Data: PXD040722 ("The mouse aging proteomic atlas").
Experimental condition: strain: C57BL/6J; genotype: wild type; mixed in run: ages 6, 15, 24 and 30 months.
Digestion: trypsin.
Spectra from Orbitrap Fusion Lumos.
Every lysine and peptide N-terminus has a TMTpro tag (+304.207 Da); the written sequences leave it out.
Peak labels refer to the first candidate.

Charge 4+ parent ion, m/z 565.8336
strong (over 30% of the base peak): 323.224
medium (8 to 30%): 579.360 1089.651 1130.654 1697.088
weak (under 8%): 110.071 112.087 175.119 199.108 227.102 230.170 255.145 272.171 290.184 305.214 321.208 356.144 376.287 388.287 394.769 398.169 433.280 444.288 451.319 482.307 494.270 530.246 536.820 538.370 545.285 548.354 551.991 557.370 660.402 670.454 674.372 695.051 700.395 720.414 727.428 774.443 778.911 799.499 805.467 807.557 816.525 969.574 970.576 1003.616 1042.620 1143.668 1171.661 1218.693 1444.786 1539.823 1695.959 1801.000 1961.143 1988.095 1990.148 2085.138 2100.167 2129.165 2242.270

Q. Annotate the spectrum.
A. 175.12 = y1 +R, 272.17 = y2 +P, 482.31 = y4 +PL, 579.36 = y5 +P, 290.18 = y5 2+, 1089.65 = y10, 1218.69 = y11 +E, 674.37 = y12 2+ +E, 1444.79 = y13 +P, 816.53 = b4, 1042.62 = b6 +PE, 1171.66 = b7 +E, 255.15 = y2-NH3, 805.47 = y7-NH3, 536.82 = y10-NH3 2+, 778.91 = y14-NH3 2+, 557.37 = b2-NH3, 670.45 = b3-NH3, 799.50 = b4-NH3, 1143.67 = a7, 1130.65 = precursor 2+, 356.14 = int EPE, 112.09 = immonium R-NH3, 305.21 = whole tag

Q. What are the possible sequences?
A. RLLEPEEPGLSRPPLPR
Assignment confidence: 99%

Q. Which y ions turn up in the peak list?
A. y1, y2, y4, y5, y10, y11, y12 and y13.

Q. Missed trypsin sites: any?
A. Total missed: 1 (after R1).

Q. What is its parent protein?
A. Afadin (Afdn, Q9QZQ1), residues 1672 to 1688.